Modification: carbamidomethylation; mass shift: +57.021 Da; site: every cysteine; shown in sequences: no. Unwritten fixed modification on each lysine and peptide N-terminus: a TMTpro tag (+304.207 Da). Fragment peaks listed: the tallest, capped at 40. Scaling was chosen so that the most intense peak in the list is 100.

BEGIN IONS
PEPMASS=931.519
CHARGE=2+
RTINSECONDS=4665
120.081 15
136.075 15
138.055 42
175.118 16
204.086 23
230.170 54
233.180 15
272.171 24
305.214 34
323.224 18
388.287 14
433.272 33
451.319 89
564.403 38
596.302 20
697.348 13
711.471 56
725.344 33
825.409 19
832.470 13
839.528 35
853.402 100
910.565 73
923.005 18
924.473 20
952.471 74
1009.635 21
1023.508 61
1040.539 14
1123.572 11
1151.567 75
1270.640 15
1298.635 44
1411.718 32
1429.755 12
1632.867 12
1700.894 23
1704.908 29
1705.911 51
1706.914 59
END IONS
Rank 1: QM(+31.99)EQVAQFLK, probability 90%
PTMs: dioxidation on M2
Elemental formula: C70[13C]14H138N16[15N]4O24S
Calculated mass: 1861.0265 Da
Matched intensity: 69%
Observed mass: 1861.023 Da
Assignments: immonium F 120.08 | tag ion 305.21 | b1 433.27 | y1 451.32 | y2 564.40 | b2 596.30 | a3 697.35 | y3 711.47 | b3 725.34 | a4 825.41 | y4 839.53 | b4 853.40 | y5 910.57 | prec-NH3^2+ 923.01 | a5 924.47 | b5 952.47 | y6 1009.64 | b6 1023.51 | a7 1123.57 | b7 1151.57 | a8 1270.64 | b8 1298.64 | b9 1411.72 | y9 1429.76

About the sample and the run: Sampled organism(s): Homo sapiens. Digestion: trypsin. Peptides were fragmented with HCD and the spectra were recorded on Orbitrap Exploris 480.